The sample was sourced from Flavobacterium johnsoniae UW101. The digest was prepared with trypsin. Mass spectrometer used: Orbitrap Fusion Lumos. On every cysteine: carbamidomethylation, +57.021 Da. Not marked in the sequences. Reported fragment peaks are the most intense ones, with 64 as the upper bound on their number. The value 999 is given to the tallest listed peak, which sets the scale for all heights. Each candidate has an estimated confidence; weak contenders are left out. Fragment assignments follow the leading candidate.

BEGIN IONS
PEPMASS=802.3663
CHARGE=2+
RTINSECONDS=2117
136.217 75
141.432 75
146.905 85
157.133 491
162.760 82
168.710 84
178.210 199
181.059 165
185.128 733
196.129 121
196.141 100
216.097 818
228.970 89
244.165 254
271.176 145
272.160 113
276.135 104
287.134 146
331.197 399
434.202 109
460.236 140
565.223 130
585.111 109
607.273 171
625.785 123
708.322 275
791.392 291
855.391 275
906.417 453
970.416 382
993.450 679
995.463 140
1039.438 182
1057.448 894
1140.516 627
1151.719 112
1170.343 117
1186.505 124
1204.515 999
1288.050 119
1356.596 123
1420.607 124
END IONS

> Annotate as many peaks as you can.
157.13 [a2] | 185.13 [b2] | 216.10 [internal-SQ] | 244.17 [y2] | 272.16 [b3] | 276.14 [internal-QF] | 287.13 [internal-ASQ] | 331.20 [y3] | 434.20 [internal-ASQF] | 460.24 [y4] | 607.27 [y5] | 708.32 [y6] | 791.39 [y7-CH4SO] | 855.39 [y7] | 906.42 [y8-CH4SO] | 970.42 [y8] | 993.45 [y9-CH4SO] | 1039.44 [y9-H2O] | 1057.45 [y9] | 1140.52 [y10-CH4SO] | 1186.51 [y10-H2O] | 1204.52 [y10]

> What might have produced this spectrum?
1) IASQFSDFTM[Oxidation]ESPK (0.99)

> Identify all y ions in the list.
y2, y3, y4, y5, y6, y7, y8, y9 and y10.

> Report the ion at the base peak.
The ion y10 gives the peak at m/z 1204.515; it corresponds to the last 10 residues (FSDFTMESPK), charge 1+.